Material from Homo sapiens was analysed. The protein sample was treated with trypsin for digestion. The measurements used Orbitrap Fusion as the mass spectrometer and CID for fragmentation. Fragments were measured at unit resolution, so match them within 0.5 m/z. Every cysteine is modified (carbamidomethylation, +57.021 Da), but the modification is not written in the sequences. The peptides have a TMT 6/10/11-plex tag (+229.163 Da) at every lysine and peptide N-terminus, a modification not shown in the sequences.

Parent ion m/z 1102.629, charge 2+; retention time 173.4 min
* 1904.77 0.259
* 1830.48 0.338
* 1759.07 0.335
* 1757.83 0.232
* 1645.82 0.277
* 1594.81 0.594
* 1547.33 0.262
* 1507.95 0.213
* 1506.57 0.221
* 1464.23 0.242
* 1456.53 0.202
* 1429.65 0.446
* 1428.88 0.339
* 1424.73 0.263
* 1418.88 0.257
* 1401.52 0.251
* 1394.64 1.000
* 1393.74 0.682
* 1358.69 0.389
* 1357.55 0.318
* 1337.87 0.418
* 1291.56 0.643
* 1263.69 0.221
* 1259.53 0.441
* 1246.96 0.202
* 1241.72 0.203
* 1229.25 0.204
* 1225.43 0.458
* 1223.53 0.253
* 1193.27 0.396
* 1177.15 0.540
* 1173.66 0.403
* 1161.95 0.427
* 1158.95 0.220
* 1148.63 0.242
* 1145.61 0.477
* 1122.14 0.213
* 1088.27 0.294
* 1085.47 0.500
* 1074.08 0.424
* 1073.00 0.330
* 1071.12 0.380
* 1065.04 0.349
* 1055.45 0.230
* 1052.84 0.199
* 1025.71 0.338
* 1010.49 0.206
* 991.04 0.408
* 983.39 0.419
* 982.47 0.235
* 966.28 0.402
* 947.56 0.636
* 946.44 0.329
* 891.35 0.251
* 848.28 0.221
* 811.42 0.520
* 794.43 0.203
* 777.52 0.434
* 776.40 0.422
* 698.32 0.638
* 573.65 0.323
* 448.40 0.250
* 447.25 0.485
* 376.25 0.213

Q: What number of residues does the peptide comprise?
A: It has 16 residues.

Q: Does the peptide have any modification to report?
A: No, none to report.

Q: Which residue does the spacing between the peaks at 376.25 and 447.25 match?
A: The observed gap, 71.00, agrees with the residue mass of alanine (A), 71.04.

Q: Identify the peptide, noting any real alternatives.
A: AFYSLGNYIVASEIAK
Certainty: highly likely
Alternatives: none found

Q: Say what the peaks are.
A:
| m/z | ion |
|---|---|
| 376.25 | y1 |
| 447.25 | y2 |
| 698.32 | b4 |
| 776.40 | y5 |
| 794.43 | b5-17 |
| 811.42 | b5 |
| 946.44 | y7 |
| 982.47 | b7 |
| 1145.61 | b8 |
| 1357.55 | b10 |
| 1393.74 | y11 |
| 1428.88 | b11 |
| 1757.83 | b14 |

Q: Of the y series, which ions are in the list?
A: y1, y2, y5, y7 and y11.

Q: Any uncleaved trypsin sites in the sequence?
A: There are none.

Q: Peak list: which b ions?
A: b4, b5, b7, b8, b10, b11 and b14.